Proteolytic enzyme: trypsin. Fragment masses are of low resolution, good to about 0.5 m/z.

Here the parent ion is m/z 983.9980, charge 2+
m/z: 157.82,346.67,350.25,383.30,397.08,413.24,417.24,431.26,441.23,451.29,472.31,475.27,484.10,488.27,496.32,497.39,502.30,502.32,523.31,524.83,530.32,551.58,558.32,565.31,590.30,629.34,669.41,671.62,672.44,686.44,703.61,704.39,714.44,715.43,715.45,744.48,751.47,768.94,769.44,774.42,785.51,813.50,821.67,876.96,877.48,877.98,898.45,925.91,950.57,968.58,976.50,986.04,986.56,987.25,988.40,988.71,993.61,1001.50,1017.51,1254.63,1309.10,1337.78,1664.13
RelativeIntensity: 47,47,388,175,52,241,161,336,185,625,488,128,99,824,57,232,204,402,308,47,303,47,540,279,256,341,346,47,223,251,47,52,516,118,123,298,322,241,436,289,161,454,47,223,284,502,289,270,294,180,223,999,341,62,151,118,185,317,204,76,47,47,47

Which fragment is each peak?
- 413.24: b4-H2O
- 431.26: b4
- 475.27: y3
- 502.32: a5
- 530.32: b5
- 590.30: y4
- 686.44: a7
- 714.44: b7
- 715.43: b7 13C
- 768.94: y13 2+
- 774.42: y6
- 785.51: a8
- 813.50: b8
- 876.96: y15 2+
- 950.57: b9
- 1017.51: y8

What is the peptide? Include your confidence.
1. ITSEVALVHENALDNWR 0.99

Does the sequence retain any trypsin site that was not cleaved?
Zero.

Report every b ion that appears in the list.
b4, b5, b7, b8 and b9.

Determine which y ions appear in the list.
y3, y4, y6, y8, y13 and y15.

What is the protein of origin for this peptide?
Regulatory protein CAT8 (CAT8, P39113), residues 676 to 692.